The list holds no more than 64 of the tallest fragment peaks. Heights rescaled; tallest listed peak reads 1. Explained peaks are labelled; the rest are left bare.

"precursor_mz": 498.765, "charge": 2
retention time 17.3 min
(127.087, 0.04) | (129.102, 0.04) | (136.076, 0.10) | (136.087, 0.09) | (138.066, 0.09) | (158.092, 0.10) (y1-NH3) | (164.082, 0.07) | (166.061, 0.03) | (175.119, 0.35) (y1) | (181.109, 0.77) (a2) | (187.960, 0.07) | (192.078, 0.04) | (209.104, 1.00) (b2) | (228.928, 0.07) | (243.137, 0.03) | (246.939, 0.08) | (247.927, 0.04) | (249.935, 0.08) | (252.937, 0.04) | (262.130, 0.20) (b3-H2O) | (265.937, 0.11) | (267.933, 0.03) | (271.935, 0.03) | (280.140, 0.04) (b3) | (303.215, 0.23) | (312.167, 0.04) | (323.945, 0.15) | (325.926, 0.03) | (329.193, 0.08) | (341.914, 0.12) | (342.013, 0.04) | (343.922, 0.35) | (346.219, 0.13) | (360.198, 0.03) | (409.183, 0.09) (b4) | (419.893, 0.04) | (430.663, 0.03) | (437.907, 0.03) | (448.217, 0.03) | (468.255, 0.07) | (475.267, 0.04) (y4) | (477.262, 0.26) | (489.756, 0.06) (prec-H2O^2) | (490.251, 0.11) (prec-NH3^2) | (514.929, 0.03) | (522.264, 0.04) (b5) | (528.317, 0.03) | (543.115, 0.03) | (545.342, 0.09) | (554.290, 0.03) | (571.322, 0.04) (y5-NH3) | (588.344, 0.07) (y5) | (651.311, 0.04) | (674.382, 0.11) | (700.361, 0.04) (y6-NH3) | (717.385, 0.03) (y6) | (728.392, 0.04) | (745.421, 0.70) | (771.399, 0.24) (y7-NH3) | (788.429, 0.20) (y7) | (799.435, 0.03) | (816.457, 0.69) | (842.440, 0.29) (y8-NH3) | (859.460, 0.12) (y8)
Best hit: HAAELNSVR [0.50]; HAEALNSVR [0.25]
Two adjacent residues could be the other way round.
Neutral mass: 995.515 Da

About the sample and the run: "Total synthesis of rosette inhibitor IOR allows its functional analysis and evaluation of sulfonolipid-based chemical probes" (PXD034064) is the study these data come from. The sample was digested using trypsin.